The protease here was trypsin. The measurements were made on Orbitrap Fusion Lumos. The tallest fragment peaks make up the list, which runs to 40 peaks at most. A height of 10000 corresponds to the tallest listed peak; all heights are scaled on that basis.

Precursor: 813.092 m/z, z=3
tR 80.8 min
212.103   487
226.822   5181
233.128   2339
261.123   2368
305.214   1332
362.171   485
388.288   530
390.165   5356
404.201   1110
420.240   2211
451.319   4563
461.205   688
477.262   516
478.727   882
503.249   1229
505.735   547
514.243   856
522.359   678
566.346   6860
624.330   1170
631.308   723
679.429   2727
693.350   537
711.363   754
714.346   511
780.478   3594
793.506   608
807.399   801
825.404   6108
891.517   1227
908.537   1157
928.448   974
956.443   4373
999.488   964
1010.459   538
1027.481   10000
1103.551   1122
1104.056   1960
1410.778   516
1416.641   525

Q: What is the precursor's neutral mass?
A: Take the m/z, subtract 1.00728, multiply what remains by 3, and you get 2436.254 Da.

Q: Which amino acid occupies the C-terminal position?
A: Lysine, written K.

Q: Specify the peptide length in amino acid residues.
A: Length: 16 residues.

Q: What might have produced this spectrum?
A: [TMTpro]-N[Deamidated]GFSNMAPYELQTLDK[TMTpro] 99%

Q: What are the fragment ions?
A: 233.13 int(PY-28), 261.12 int(PY), 305.21 whole tag, 390.17 int(PYE), 420.24 b1, 451.32 y1, 461.21 int(APYE), 477.26 b2, 503.25 int(PYEL), 566.35 y2, 624.33 b3, 631.31 int(PYELQ), 679.43 y3, 693.35 b4-18, 711.36 b4, 780.48 y4, 825.40 b5, 891.52 y5-17, 908.54 y5, 928.45 a6, 956.44 b6, 999.49 a7, 1010.46 b7-17, 1027.48 b7, 1410.78 y9, 1416.64 b10

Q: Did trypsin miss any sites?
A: Zero missed sites.

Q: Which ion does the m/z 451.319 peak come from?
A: m/z 451.319 represents y1, namely the last residue (K), charge 1+.